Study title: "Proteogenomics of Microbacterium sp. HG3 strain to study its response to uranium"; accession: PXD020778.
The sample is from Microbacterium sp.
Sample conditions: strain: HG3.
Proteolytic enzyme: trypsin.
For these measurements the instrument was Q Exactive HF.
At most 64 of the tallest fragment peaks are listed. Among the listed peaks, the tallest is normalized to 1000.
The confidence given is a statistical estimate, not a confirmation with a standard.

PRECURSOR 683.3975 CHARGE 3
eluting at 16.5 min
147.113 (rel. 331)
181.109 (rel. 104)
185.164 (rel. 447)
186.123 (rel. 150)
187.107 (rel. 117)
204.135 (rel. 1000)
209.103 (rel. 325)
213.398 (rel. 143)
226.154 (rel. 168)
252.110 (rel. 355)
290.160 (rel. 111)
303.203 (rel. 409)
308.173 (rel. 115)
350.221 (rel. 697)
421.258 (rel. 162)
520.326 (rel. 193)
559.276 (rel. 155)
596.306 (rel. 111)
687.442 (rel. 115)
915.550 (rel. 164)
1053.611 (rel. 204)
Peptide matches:
* VLHAVHNPKHEVTIGLVGK	strong, 90%
Elemental formula: C93H154N28O24
Mass error: +0.8 ppm
Backbone bonds with an ion: 8 of 18
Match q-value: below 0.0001
Stretches of unproven order: V1-H3, H6-H10, E11-V12, T13-L16
Assigned peaks:
147.113,y1
181.109,int HA-CO
185.164,a2
186.123,y2-H2O
187.107,y2-NH3
204.135,y2
209.103,int HA
226.154,int PK
252.110,int HN
303.203,y3
308.173,int HAV
350.221,b3
421.258,b4
520.326,b5
687.442,y7
915.550,y9